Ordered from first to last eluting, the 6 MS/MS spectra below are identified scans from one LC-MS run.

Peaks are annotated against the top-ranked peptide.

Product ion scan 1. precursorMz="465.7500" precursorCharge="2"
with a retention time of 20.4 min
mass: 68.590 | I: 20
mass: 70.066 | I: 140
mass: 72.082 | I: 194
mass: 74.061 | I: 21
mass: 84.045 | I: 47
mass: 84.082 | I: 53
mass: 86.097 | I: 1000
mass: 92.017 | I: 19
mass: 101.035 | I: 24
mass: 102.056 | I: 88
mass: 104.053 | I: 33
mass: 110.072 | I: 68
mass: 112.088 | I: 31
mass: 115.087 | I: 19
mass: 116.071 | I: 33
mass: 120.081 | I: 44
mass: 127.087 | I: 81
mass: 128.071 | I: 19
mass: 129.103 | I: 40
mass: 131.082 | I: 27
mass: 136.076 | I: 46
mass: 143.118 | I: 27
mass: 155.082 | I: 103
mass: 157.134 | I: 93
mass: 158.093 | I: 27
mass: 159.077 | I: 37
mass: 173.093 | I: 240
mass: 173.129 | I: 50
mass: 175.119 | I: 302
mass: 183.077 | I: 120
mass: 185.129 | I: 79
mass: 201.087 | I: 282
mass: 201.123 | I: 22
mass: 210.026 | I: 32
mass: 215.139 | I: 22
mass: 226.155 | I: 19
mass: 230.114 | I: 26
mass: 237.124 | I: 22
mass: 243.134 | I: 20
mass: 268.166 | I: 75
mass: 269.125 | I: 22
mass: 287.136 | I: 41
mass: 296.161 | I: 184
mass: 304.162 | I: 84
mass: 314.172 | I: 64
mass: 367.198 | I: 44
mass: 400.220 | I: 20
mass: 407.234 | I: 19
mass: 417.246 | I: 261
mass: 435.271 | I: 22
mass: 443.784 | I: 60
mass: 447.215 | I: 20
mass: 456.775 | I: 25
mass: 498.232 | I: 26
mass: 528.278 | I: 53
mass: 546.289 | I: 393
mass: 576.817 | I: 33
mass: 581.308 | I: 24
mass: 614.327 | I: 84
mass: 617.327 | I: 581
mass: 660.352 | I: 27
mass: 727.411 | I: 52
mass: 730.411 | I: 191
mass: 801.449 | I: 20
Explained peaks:
* 84.05 = Imm-E-H2O
* 86.10 = Imm-L/I
* 102.06 = a1
* 112.09 = Imm-R-NH3
* 157.13 = internal-AL-CO
* 158.09 = y1-NH3
* 173.09 = a2
* 175.12 = y1
* 183.08 = b2-H2O
* 185.13 = internal-AL
* 201.09 = b2
* 215.14 = internal-EI-CO
* 243.13 = internal-EI
* 287.14 = y2-NH3
* 296.16 = b3-H2O
* 304.16 = y2
* 314.17 = b3
* 367.20 = b4-H2O
* 400.22 = y3-NH3
* 417.25 = y3
* 528.28 = y4-H2O
* 546.29 = y4
* 617.33 = y5
* 730.41 = y6
* 801.45 = y7
Candidate: EALAEIER (99%)
Elemental formula: C39H67N11O15 | Backbone bonds with an ion: 7 of 7 | Species: Candidatus Nitrospira

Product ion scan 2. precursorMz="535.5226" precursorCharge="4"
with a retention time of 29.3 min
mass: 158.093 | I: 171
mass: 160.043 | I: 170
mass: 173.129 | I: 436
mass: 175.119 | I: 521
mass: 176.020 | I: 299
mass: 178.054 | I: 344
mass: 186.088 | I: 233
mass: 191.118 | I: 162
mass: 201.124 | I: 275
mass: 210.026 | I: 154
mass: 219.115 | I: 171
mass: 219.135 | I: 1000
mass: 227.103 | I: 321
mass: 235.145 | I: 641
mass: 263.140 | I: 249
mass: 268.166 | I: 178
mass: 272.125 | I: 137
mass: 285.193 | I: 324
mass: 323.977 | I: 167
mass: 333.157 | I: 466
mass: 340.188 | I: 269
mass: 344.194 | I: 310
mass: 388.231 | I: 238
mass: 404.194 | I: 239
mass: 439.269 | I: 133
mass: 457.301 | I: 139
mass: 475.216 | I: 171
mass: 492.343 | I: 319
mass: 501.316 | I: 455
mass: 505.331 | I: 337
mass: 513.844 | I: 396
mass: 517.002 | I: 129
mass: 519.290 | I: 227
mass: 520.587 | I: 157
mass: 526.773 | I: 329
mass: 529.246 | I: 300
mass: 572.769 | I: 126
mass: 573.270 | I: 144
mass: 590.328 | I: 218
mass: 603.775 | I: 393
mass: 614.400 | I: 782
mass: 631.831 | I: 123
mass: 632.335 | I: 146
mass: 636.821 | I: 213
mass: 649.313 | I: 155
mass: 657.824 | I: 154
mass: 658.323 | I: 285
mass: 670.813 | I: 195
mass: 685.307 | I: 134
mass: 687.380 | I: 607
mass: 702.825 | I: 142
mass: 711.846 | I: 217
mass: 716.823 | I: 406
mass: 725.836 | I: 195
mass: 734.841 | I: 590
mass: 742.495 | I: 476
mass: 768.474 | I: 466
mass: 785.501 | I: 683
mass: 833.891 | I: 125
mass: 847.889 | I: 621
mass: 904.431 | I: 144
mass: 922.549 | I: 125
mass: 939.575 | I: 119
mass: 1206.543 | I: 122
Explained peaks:
* 201.12 = y2-H2O
* 219.14 = y2
* 235.15 = a2
* 263.14 = b2
* 340.19 = internal-PEL
* 670.81 = b12^2
* 725.84 = b13-H2O^2
* 734.84 = b13^2
* 847.89 = b15^2
* 904.43 = b16^2
Candidate: VYTGPDHPHHAQQPELISL (90%)
Elemental formula: C96H143N27O29 | Backbone bonds with an ion: 6 of 18 | Species: Candidatus Nitrospira

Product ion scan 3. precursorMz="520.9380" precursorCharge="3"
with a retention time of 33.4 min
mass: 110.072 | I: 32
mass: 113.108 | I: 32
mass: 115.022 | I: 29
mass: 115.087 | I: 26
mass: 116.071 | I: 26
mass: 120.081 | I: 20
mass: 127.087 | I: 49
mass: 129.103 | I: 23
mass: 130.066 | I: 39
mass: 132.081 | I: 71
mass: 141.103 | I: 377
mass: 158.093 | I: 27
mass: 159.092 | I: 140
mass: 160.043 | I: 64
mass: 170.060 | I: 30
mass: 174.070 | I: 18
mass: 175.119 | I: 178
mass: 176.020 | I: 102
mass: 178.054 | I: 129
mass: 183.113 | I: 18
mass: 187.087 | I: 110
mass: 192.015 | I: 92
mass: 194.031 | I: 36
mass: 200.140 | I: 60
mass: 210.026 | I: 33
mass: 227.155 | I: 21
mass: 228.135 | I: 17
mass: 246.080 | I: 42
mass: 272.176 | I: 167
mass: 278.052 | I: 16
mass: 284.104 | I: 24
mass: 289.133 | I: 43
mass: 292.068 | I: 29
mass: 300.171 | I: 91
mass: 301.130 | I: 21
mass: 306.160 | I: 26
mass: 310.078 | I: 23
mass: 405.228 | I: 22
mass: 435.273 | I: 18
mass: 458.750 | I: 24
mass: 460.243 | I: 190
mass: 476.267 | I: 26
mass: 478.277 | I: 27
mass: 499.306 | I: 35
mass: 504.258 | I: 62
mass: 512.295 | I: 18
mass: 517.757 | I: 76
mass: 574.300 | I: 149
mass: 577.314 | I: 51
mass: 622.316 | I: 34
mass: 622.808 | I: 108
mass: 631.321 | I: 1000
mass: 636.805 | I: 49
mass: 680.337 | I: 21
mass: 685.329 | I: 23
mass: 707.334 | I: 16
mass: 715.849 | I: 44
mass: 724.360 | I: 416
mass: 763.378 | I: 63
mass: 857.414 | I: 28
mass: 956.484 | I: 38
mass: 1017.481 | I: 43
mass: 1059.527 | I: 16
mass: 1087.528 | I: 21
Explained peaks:
* 158.09 = y1-NH3
* 159.09 = Imm-W
* 175.12 = y1
* 200.14 = internal-NI-CO
* 228.14 = internal-NI
* 272.18 = a2
* 289.13 = y2-NH3
* 300.17 = b2
* 301.13 = internal-WN
* 306.16 = y2
* 405.23 = y3
* 460.24 = y8^2
* 476.27 = y4
* 517.76 = y9^2
* 574.30 = y10^2
* 577.31 = y5
* 622.32 = y11-H2O^2
* 622.81 = y11-NH3^2
* 631.32 = y11^2
* 685.33 = b12-NH3^2
* 715.85 = y12-NH3^2
* 724.36 = y12^2
* 763.38 = y7
* 1017.48 = y9-NH3
Candidate: LWNIDRGETAVMR (99%)
Elemental formula: C67H109N21O20S | Backbone bonds with an ion: 11 of 12 | Species: Candidatus Nitrospira

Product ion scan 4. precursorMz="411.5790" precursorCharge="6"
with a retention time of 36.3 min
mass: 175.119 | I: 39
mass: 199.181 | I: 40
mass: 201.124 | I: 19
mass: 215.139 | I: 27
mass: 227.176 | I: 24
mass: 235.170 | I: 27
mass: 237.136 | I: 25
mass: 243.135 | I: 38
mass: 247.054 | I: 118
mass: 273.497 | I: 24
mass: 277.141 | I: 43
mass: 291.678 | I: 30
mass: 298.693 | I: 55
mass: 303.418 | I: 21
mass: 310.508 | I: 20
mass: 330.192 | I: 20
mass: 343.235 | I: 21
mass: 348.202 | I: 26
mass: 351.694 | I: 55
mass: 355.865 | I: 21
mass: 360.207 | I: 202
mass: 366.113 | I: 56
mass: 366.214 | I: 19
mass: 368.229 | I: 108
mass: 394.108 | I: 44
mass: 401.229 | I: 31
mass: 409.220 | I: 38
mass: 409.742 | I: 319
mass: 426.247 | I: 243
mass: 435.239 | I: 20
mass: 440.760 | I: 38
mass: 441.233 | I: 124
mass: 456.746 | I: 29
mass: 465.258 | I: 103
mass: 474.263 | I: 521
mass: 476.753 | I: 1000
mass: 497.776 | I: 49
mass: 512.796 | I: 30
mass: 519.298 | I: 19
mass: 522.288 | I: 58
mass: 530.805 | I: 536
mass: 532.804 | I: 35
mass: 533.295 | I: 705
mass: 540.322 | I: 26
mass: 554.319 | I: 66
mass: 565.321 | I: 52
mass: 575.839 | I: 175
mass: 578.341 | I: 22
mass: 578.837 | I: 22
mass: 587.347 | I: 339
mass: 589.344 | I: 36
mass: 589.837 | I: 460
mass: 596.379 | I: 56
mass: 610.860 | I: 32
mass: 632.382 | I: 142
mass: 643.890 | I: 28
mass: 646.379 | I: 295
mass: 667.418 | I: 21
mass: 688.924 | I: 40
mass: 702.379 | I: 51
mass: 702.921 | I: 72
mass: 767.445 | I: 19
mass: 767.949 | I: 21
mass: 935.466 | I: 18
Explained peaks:
* 175.12 = y1
* 199.18 = internal-II-CO
* 215.14 = internal-LE-CO
* 227.18 = internal-II
* 237.14 = internal-VH
* 243.14 = internal-LE
* 273.50 = y7^3
* 291.68 = y5^2
* 351.69 = y6-NH3^2
* 355.87 = b10^3
* 360.21 = y6^2
* 401.23 = y7-NH3^2
* 409.22 = y4-NH3
* 409.74 = y7^2
* 426.25 = y4
* 465.26 = y8-H2O^2
* 474.26 = y8^2
* 522.29 = y9-NH3^2
* 530.81 = y9^2
* 533.30 = b10^2
* 565.32 = y5-NH3
* 578.34 = y10-H2O^2
* 578.84 = y10-NH3^2
* 587.35 = y10^2
* 589.84 = b11^2
* 643.89 = y11^2
* 646.38 = b12^2
* 702.38 = y6-NH3
* 702.92 = b13^2
Candidate: IAADRLRPGDIILLEVHRPGPR (90%)
Elemental formula: C109H186N36O29 | Backbone bonds with an ion: 10 of 21 | Species: Candidatus Nitrospira

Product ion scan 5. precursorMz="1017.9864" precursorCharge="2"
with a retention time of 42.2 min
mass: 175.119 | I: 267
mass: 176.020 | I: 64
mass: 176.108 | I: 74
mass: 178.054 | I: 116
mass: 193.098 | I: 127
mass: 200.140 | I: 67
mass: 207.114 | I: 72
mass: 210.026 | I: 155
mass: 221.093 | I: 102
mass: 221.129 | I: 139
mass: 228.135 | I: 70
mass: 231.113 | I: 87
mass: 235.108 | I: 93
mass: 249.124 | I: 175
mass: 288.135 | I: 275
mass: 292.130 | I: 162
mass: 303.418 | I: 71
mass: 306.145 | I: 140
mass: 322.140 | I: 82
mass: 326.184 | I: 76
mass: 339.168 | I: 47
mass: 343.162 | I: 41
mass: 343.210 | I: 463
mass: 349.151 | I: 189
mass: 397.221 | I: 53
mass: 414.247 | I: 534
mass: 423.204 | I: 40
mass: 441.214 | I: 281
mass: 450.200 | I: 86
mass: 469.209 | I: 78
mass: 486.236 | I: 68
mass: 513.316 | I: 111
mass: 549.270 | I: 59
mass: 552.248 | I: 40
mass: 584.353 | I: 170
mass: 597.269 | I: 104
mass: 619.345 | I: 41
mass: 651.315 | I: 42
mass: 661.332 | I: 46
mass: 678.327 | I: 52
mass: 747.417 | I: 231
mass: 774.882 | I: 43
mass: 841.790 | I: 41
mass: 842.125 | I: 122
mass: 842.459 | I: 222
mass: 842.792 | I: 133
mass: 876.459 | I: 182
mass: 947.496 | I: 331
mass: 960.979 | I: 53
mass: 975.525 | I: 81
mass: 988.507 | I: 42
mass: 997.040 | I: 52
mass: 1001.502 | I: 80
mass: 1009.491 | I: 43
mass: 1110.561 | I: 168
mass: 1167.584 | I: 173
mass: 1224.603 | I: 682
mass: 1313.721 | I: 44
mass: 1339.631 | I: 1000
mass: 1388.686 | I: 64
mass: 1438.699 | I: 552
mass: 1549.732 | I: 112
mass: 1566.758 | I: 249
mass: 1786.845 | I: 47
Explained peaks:
* 175.12 = y1
* 193.10 = internal-GY-CO
* 200.14 = internal-QV-CO
* 207.11 = internal-YA-CO
* 221.09 = internal-GY
* 221.13 = a2
* 228.14 = internal-QV
* 231.11 = b2-H2O
* 235.11 = internal-YA
* 249.12 = b2
* 288.14 = b3-H2O
* 292.13 = internal-YQ
* 306.15 = b3
* 322.14 = internal-TGY
* 326.18 = y3-NH3
* 343.16 = internal-QVD
* 343.21 = y3
* 349.15 = internal-GYQ
* 397.22 = y4-NH3
* 414.25 = y4
* 441.21 = a4
* 450.20 = internal-TGYQ
* 469.21 = b4
* 513.32 = y5
* 584.35 = y6
* 597.27 = b5
* 678.33 = b6-H2O
* 747.42 = y7
* 774.88 = y15-H2O^2
* 876.46 = y8
* 947.50 = y9
* 1110.56 = y10
* 1167.58 = y11
* 1224.60 = y12
* 1339.63 = y13
* 1438.70 = y14
* 1549.73 = y15-NH3
* 1566.76 = y15
* 1786.85 = y17
Candidate: FTGYQVDGGYAEYAVAPAR (99%)
Elemental formula: C93H131N23O29 | Backbone bonds with an ion: 16 of 18 | Species: Candidatus Nitrospira

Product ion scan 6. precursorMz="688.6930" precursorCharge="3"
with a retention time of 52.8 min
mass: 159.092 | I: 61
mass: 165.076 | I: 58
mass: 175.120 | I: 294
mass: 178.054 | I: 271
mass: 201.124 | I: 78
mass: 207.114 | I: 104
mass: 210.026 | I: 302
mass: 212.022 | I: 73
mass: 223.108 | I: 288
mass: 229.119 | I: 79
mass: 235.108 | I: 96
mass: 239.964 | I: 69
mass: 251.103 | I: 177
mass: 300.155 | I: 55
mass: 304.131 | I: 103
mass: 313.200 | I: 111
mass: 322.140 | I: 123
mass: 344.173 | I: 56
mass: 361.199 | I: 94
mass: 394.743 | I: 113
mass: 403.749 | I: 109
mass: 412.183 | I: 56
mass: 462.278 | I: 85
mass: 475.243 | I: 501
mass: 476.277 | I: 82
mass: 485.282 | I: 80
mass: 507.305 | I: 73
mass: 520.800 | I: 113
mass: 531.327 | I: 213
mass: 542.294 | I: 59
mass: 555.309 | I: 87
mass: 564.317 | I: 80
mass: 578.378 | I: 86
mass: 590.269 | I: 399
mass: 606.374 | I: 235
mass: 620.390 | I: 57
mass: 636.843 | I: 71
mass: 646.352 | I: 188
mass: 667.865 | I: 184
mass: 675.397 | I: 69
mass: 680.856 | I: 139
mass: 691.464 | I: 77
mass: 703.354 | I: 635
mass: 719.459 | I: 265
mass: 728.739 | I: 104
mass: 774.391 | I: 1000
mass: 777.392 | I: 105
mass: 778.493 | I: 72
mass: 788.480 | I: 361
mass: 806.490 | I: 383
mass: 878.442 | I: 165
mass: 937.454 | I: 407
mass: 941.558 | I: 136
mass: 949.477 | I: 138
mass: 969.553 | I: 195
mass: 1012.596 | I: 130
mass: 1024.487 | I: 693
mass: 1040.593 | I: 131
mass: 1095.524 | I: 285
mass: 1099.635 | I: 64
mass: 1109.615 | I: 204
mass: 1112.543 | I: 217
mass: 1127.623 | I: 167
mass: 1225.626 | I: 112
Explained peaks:
* 159.09 = Imm-W
* 175.12 = y1
* 201.12 = internal-LS
* 207.11 = internal-YA-CO
* 223.11 = internal-SY-CO
* 229.12 = internal-LD
* 235.11 = internal-YA
* 251.10 = internal-SY
* 300.16 = internal-ALD
* 304.13 = internal-SYA-H2O
* 313.20 = b3
* 322.14 = internal-SYA
* 344.17 = y2-NH3
* 361.20 = y2
* 394.74 = b8-H2O^2
* 403.75 = b8^2
* 475.24 = y3
* 476.28 = b9-H2O^2
* 485.28 = b9^2
* 507.31 = b5
* 520.80 = b10^2
* 555.31 = b11-H2O^2
* 564.32 = b11^2
* 578.38 = a6
* 590.27 = y4
* 606.37 = b6
* 636.84 = b12-H2O^2
* 691.46 = a7
* 703.35 = y5
* 719.46 = b7
* 774.39 = y6
* 778.49 = a8
* 788.48 = b8-H2O
* 806.49 = b8
* 937.45 = y7
* 941.56 = a9
* 969.55 = b9
* 1012.60 = a10
* 1024.49 = y8
* 1040.59 = b10
* 1095.52 = y9
* 1099.64 = a11
* 1109.62 = b11-H2O
* 1127.62 = b11
Candidate: VGRPPVLSYASYALDNWR (99%)
Elemental formula: C95H142N26O26 | Backbone bonds with an ion: 14 of 17 | Species: Candidatus Nitrospira

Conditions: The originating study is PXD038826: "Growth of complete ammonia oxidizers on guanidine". The sample was taken from Candidatus Nitrospira inopinata. Digestion protease: trypsin. How were the spectra acquired? On Q Exactive HF, using HCD.